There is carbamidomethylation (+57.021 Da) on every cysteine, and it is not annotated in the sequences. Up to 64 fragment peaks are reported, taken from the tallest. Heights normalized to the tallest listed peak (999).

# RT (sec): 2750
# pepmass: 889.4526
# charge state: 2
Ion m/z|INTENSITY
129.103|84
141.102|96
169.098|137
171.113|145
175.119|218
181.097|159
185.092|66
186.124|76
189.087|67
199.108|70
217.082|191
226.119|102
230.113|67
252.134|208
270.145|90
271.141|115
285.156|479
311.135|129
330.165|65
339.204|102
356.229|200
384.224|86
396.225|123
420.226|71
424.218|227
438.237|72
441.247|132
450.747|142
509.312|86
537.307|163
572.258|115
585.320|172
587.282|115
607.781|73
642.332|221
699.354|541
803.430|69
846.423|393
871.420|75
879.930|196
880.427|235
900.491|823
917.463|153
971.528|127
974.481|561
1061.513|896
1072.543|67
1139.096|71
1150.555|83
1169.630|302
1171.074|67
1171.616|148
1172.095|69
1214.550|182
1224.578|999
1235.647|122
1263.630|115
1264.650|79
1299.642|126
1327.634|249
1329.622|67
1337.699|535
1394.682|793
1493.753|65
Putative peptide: IGNVGLYSGAFGPQNQR
Reliability: 99%
Runners-up: none found
Monoisotopic mass: 1776.8907 Da
Intensity explained: 50%
Bond coverage: 12 of 16
Order taken from the database: I1-G2, P13-Q16
Peak identities:
| m/z | ion |
|---|---|
| 171.113 | b2 |
| 175.119 | y1 |
| 226.119 | internal PQ |
| 271.141 | internal GNV |
| 285.156 | b3 |
| 356.229 | a4 |
| 384.224 | b4 |
| 424.218 | b5-NH3 |
| 441.247 | b5 |
| 537.307 | b6-NH3 |
| 642.332 | y5 |
| 699.354 | y6 |
| 846.423 | y7 |
| 917.463 | y8 |
| 974.481 | y9 |
| 1061.513 | y10 |
| 1224.578 | y11 |
| 1394.682 | y13 |
| 1493.753 | y14 |

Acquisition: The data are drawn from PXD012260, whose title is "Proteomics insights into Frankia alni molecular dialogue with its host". The analysed material came from Frankia alni ACN14a. Conditions of this sample: strain: ACN14a. The digest was prepared with trypsin. The data come from Q Exactive.